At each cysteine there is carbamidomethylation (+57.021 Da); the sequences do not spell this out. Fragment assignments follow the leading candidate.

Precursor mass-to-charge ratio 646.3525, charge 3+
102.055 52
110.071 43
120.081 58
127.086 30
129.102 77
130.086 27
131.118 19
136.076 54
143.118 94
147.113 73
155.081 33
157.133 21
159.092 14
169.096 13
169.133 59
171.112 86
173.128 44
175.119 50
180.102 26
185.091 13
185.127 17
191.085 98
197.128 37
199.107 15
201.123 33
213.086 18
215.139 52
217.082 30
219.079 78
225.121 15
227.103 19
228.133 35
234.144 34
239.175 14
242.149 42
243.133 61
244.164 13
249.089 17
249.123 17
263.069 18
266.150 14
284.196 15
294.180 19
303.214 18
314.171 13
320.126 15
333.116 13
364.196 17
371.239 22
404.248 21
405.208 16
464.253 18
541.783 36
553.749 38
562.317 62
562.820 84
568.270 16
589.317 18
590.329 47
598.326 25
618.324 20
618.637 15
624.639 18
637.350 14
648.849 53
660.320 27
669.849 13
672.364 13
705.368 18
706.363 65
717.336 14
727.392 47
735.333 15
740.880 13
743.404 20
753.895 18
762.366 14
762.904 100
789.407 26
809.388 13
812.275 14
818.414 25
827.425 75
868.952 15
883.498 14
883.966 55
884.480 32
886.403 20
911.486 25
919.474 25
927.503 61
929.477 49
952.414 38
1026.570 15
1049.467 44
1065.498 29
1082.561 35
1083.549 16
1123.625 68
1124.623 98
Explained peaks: 102.06 imm(E), 143.12 a2, 171.11 b2, 175.12 y1, 284.20 b3, 314.17 int(ALE), 371.24 y3, 541.78 y10++, 589.32 y11-H2O++, 598.33 y11++, 648.85 y12++, 706.36 y13++, 753.90 y14-H2O++, 762.90 y14++, 818.41 y15-H2O++, 827.43 y15++, 883.97 y16++, 911.49 y8, 1082.56 y10
Candidate: VALELDTLGNGPEKEPVR (firm)
PTMs: none
Molecular formula: C84H141N23O29
Theoretical neutral mass: 1936.0266 Da
Precursor error: +4.7 ppm
Bonds covered: 10 of 17
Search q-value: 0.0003
Source protein: Protein CHUP1, chloroplastic (AXG93_1593s1130, A0A176WMQ7)
Order not fixed by the main ion series: V1-A2, G9-N10, G11-E15, P16-V17

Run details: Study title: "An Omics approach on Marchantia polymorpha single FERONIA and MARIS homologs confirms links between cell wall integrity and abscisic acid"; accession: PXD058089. Sample organism: Marchantia polymorpha. Sample details: run type: fraction series; material: thallus with rhizoids; pooled conditions: Tak-1, Tak-2, Mpfer-1, Mpmri-1; extract: strong cation exchange fractionation; fraction: SCX fraction 7. Proteins were subjected to digestion with trypsin. Acquisition: HCD on Q Exactive Plus.